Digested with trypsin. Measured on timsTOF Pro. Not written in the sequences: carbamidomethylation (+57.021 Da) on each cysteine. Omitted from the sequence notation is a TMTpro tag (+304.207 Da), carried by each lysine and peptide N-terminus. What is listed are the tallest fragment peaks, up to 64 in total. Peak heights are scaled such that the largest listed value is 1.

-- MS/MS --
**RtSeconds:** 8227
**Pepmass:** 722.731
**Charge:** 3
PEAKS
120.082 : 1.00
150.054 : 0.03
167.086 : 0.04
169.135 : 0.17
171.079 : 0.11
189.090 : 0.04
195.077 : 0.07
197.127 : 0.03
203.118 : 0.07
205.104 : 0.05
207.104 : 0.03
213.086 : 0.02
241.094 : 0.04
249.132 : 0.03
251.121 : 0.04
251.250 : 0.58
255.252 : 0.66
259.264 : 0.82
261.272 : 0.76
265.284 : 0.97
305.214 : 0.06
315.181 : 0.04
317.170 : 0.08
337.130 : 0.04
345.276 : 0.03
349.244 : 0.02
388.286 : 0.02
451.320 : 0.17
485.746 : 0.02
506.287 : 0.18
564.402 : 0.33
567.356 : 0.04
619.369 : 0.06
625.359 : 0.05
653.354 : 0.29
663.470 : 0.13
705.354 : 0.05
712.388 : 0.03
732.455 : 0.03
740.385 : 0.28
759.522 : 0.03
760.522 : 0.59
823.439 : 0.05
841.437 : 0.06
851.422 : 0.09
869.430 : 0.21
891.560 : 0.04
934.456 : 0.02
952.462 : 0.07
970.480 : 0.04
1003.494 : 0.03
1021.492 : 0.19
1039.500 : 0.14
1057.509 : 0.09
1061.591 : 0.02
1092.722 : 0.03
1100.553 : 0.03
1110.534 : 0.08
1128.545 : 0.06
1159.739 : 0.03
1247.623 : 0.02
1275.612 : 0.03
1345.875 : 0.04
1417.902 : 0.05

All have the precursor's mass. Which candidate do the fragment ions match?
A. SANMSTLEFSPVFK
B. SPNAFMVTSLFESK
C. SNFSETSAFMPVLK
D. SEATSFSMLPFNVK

The answer is C, SNFSETSAFMPVLK.

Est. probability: 99%
Explained peaks:
imm(F): 120.08
internal PV: 197.13
whole tag: 305.21
y1+: 451.32
b2+: 506.29
y2+: 564.40
a3+: 625.36
b3+: 653.35
y3+: 663.47
a4+: 712.39
b4+: 740.39
y4+: 760.52
a5+: 841.44
b5-H2O+: 851.42
b5+: 869.43
y5+: 891.56
b6-H2O+: 952.46
b6+: 970.48
b7-H2O+: 1039.50
b7+: 1057.51
a8+: 1100.55
b8-H2O+: 1110.53
b8+: 1128.55
a9+: 1247.62
b9+: 1275.61